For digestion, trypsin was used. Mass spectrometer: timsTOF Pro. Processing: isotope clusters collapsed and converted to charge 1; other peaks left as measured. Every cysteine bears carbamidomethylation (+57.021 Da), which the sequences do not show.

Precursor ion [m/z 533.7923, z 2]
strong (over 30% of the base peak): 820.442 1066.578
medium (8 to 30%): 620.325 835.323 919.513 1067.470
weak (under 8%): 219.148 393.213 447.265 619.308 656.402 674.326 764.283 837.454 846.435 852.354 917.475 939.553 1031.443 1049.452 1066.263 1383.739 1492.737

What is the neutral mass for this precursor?
1065.570 Da, the result of (m/z minus 1.00728) times 2.

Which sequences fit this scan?
FVK(lac)GDISTK (fairly confident)

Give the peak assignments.
219.148 a2 | 447.265 b3 | 619.308 b5 | 620.325 y6 | 820.442 y7 | 919.513 y8 | 1066.578 prec

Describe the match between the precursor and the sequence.
The mass error is -0.5 ppm, as the calculated m/z is 533.7926.